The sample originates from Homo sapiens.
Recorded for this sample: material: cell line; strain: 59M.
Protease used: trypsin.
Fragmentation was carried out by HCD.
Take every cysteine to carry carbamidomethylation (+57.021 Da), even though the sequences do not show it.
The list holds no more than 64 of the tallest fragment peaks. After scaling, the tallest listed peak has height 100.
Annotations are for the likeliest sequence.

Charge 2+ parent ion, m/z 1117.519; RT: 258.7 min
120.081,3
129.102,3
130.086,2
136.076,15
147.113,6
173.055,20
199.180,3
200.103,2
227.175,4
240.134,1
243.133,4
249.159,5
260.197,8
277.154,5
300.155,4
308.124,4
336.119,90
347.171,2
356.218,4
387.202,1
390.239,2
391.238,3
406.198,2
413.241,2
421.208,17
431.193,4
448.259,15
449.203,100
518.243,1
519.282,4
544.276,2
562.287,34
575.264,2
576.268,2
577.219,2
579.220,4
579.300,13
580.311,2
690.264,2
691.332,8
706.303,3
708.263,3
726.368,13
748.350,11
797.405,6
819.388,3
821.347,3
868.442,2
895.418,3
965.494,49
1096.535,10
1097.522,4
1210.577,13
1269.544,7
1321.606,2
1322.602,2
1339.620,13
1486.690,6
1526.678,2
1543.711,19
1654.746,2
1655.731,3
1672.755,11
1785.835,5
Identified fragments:
mz,ion
120.08,imm. F
129.10,y1-H2O
130.09,y1-NH3
136.08,imm. Y
147.11,y1
173.06,b1
199.18,int II-CO
227.18,int II
240.13,int PAA
243.13,int IE
249.16,int YI-CO
260.20,y2
277.15,int YI
300.16,int IEG
308.12,a2
336.12,b2
356.22,int IIE
387.20,int PAAF
390.24,int YII
391.24,y3
413.24,int IIEG
421.21,a3
431.19,b3-H2O
448.26,y4
449.20,b3
518.24,int PAAFM
519.28,int YIIE
544.28,b4-H2O
562.29,b4
575.26,int PAAFMG
579.30,y5
691.33,b5
726.37,y6
748.35,b6
797.41,y7
868.44,y8
895.42,b7
965.49,y9
1096.54,y10
1210.58,y11
1269.54,b10
1321.61,y12-H2O
1322.60,y12-NH3
1339.62,y12
1486.69,y13
1526.68,y14-NH3
1543.71,y14
1654.75,y15-H2O
1655.73,b14
1672.76,y15
1785.84,y16
Call: [+43.0058]-EYIIEGFENMPAAFMGMLK (prob. 99%)
Modified residues: carbamylation on the N-terminus
Elemental formula: C101H152N22O29S3
Monoisotopic mass: 2233.0258 Da
Intensity explained: 95%
Cleavages seen: 18 of 18
Protein match: Prostaglandin reductase 1 (PTGR1, Q14914)
Protein's organism: Homo sapiens
Measured neutral mass: 2233.023 Da
Residues whose order the peaks leave open: none